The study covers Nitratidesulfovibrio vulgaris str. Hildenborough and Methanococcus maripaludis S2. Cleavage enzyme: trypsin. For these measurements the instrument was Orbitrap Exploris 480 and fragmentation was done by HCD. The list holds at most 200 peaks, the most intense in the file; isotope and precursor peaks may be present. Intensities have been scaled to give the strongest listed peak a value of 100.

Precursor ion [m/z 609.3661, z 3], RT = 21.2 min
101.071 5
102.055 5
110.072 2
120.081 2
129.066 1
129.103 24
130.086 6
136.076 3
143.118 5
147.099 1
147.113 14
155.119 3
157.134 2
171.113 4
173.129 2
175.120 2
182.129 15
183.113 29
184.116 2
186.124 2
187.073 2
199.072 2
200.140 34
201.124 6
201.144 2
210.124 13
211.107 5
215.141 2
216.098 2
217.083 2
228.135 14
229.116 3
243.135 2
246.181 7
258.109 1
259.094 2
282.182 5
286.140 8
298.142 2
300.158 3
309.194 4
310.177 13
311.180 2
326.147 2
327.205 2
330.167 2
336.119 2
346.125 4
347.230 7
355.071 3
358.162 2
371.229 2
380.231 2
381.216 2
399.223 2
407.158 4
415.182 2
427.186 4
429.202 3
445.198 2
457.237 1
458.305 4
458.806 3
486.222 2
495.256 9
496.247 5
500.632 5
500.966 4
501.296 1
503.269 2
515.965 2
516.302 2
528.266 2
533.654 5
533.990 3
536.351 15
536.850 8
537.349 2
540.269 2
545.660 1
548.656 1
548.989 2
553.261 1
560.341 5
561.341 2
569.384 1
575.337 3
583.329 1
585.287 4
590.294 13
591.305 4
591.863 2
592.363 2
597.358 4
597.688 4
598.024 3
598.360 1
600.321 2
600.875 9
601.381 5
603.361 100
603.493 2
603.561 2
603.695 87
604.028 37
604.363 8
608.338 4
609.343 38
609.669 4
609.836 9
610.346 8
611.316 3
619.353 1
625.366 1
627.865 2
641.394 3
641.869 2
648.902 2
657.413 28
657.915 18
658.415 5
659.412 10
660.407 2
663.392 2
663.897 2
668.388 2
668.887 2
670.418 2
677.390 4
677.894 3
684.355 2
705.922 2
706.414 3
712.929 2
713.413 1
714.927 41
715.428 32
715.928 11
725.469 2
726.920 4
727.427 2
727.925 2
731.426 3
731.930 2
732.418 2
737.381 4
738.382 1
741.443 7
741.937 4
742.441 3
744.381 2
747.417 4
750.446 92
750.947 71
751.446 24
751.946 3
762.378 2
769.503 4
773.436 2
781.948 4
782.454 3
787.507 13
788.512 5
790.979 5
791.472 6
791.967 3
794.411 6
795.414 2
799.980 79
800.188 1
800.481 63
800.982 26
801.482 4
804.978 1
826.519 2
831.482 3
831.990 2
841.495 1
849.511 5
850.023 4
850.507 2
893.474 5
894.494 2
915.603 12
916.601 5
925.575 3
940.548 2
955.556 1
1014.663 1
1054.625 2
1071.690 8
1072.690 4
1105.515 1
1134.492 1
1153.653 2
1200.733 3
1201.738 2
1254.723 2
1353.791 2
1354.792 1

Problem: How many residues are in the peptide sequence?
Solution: The peptide has 17 residues.

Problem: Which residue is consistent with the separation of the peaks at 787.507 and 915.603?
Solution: Taking the difference yields 128.096, in agreement with lysine (K), residue mass 128.095.

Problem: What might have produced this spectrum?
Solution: QVVADLEGVKKVNVTVK
How sure: secure, 99%

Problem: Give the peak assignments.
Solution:
147.113,y1 +K
246.181,y2 +V
347.230,y3 +T
560.341,y5 +NV
659.412,y6 +V
787.507,y7 +K
915.603,y8 +K
458.305,y8++
1014.663,y9 +V
1071.690,y10 +G
536.351,y10++
1200.733,y11 +E
600.875,y11++
657.413,y12++ +L
714.927,y13++ +D
750.446,y14++ +A
500.632,y14+++
799.980,y15++ +V
533.654,y15+++
849.511,y16++ +V
228.135,b2 +QV
327.205,b3 +V
129.103,y1-H2O
130.086,y1-NH3
215.141,y4-NH3++
641.394,y6-H2O
591.863,y11-H2O++
592.363,y11-NH3++
648.902,y12-NH3++
705.922,y13-H2O++
706.414,y13-NH3++
741.443,y14-H2O++
790.979,y15-H2O++
791.472,y15-NH3++
210.124,b2-H2O
211.107,b2-NH3
309.194,b3-H2O
310.177,b3-NH3
380.231,b4-H2O
381.216,b4-NH3
495.256,b5-H2O
737.381,b7-H2O
794.411,b8-H2O
893.474,b9-H2O
575.337,b11-H2O++
625.366,b12-NH3++
731.426,b14-H2O++
781.948,b15-H2O++
831.482,b16-H2O++
101.071,a1
200.140,a2
603.361,p-H2O+++
143.118,internal VA-CO
171.113,internal VA
173.129,internal VT-CO
183.113,internal VT-H2O
187.073,internal AD
201.124,internal VT
243.135,internal LE
286.140,internal VAD
300.158,internal ADL
358.162,internal DLE
399.223,internal VADL
415.182,internal DLEG
429.202,internal ADLE
102.055,imm. E
184.116,internal VT-H2O isotope
201.144,a2 isotope
311.180,b3-NH3 isotope
458.806,y8++ isotope
500.966,y14+++ isotope
501.296,y14+++ 2nd isotope
533.990,y15+++ isotope
536.850,y10++ isotope
537.349,y10++ 2nd isotope
561.341,y5 isotope
601.381,y11++ isotope
603.695,p-H2O+++ isotope
604.028,p-H2O+++ 2nd isotope
604.363,p-H2O+++ 3rd isotope
657.915,y12++ isotope
658.415,y12++ 2nd isotope
715.428,y13++ isotope
715.928,y13++ 2nd isotope
731.930,b14-H2O++ isotope
738.382,b7-H2O isotope
750.947,y14++ isotope
751.446,y14++ 2nd isotope
751.946,y14++ 3rd isotope
782.454,b15-H2O++ isotope
788.512,y7 isotope
791.967,y15-NH3++ isotope
795.414,b8-H2O isotope
800.481,y15++ isotope
800.982,y15++ 2nd isotope
801.482,y15++ 3rd isotope
831.990,b16-H2O++ isotope
916.601,y8 isotope
1072.690,y10 isotope
1201.738,y11 isotope